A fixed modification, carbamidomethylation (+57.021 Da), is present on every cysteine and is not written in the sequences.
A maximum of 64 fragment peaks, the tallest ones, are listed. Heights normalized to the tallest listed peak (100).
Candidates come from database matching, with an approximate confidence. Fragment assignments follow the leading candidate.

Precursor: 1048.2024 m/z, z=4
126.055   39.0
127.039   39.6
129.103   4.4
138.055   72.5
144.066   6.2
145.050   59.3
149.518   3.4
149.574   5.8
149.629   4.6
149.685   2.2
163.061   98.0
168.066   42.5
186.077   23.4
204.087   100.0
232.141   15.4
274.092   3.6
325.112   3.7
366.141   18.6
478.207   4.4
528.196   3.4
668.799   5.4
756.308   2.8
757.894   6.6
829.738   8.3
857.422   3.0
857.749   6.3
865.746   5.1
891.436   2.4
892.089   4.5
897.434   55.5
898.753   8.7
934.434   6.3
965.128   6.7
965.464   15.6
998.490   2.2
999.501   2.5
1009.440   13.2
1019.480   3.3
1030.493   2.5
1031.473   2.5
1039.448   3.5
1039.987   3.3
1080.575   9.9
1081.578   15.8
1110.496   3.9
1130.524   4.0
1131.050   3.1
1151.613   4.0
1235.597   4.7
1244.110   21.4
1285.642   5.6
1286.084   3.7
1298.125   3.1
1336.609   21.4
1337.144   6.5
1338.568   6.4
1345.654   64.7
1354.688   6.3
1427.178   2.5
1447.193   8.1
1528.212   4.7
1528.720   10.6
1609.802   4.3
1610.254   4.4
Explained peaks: 232.141 = y(2) +GR; 478.207 = y(4) +MD; 756.308 = y(6) +YD; 1009.440 = y(9) +PGV; 1110.496 = y(10) +T; 1336.609 = y(12) +PE; 668.799 = y(12)^2; 934.434 = y(18)^2; 998.490 = y(19)^2 +K; 1130.524 = y(21)^2 +YT; 1151.613 = b(11); 1039.987 = y(20)-H2O^2; 138.055 = HexNAc fragment; 144.066 = HexNAc fragment; 168.066 = HexNAc-2H2O; 186.077 = HexNAc-H2O; 204.087 = HexNAc; 366.141 = HexHexNAc; 528.196 = Hex2HexNAc; 829.738 = Y0^3; 897.434 = Y1^3; 965.128 = Y2^3; 1244.110 = Y0^2; 1345.654 = Y1^2; 1447.193 = Y2^2; 1528.212 = Y3^2; 965.464 = Y2^3 M+1; 1528.720 = Y3^2 M+1
Suggested sequence: LN(HexNAc2Hex8)YTKGATSSKPETPGVYDMDGR
Reliability: 0.90
Modified residues: an N-glycan of composition HexNAc2Hex8 on N2
Molecular formula: C170H273N31O88S
Calculated mass: 4188.7561 Da
Error: +5.8 ppm
Explained intensity: 58%
Residues the ladder does not order: L1-N2, Y3-T4, G6-K11, P12-E13, P15-V17, Y18-D19, M20-D21, G22-R23

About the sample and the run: Organism of origin: Homo sapiens. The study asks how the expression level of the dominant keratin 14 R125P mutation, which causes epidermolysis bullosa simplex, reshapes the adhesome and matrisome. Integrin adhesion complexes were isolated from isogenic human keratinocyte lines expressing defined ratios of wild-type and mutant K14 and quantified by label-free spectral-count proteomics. The sample: material: integrin adhesion complexes from keratinocytes; time: 72 h culture; extract: DTBP-crosslinked integrin adhesion complex isolation, in-gel trypsin digestion. The proteins had been digested by trypsin. The measurements were made on Q Exactive HF.